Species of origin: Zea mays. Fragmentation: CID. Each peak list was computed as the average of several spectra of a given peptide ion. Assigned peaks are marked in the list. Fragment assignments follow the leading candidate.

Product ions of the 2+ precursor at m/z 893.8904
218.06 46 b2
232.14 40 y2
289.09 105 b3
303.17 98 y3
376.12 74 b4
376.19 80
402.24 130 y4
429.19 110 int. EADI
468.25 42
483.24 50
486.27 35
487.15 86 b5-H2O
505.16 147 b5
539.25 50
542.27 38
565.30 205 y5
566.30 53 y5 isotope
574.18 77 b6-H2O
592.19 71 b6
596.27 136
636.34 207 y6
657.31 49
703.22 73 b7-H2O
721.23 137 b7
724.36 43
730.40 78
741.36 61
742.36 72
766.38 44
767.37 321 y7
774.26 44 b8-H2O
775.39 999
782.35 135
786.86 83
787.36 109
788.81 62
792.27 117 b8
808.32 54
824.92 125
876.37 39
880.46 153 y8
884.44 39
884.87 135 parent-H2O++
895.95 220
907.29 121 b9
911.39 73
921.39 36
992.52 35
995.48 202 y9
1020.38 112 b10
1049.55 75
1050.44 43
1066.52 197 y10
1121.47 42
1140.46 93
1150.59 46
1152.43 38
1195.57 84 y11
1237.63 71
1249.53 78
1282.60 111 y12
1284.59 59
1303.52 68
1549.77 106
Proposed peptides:
  C(cam)GASESEADIMAYVAGR (confident, 99%)
Modifications: carbamidomethylation on C1
Monoisotopic mass: 1785.7662 Da
Share of listed intensity explained: 48%
Order not shown by the fragments: C1-G2, G16-R17